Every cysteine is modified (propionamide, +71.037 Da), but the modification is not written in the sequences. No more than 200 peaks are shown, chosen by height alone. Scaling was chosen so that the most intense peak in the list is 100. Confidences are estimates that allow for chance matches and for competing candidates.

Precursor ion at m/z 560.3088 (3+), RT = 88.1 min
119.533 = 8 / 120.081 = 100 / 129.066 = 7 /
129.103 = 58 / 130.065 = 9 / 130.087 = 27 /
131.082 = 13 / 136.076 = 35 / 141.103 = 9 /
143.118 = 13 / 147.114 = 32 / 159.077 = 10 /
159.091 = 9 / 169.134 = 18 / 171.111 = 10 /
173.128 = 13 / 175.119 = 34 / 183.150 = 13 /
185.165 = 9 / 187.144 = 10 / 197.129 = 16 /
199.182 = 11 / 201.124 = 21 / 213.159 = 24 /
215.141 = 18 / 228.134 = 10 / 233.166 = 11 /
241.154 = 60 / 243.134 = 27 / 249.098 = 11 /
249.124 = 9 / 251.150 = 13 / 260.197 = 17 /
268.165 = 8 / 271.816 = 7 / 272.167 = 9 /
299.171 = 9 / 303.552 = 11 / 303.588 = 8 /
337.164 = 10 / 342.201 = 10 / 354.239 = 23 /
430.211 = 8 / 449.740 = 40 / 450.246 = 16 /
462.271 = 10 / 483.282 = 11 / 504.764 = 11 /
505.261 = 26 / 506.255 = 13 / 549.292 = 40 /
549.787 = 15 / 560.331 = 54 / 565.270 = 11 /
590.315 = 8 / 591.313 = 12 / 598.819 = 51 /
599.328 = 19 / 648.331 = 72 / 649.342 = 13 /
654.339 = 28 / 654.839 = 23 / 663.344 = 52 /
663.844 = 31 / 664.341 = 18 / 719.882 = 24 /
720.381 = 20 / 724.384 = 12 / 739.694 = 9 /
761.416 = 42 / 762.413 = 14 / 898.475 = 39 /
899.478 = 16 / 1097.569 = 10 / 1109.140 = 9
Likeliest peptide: (fo)-LVLEVAQHLGESTVR 75% / other 25%
Measured neutral mass: 1677.905 Da
Fragment matches: 175.12: y1 | 462.27: y4 | 591.31: y5 | 648.33: y6 | 761.42: y7 | 898.48: y8 | 449.74: y8^2 | 1097.57: y10 | 549.29: y10^2 | 598.82: y11^2 | 663.34: y12^2 | 719.88: y13^2 | 241.15: b2 | 354.24: b3 | 483.28: b4 | 504.76: y9-H2O^2 | 505.26: y9-NH3^2 | 590.32: y11-NH3^2 | 654.34: y12-H2O^2 | 213.16: a2 | 143.12: internal VA-CO | 171.11: internal VA | 173.13: internal TV-CO | 201.12: internal TV | 215.14: internal LE-CO | 243.13: internal LE | 251.15: internal HL | 299.17: internal VAQ | 337.16: internal AQH | 342.20: internal VLE | 450.25: internal AQHL | 654.84: y12-H2O^2 M+1 | 663.84: y12^2 M+1 | 664.34: y12^2 M+2 | 720.38: y13^2 M+1 | 762.41: y7 M+1 | 899.48: y8 M+1

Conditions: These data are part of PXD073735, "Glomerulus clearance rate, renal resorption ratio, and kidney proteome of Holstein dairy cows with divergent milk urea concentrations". The sample analysed here came from Bos taurus. The sample: strain: German Holstein; material: kidney cortex and medulla; medium: total mixed ration, 15% crude protein. Enzyme used for proteolysis: trypsin. Tandem mass spectra were obtained on Q Exactive HF.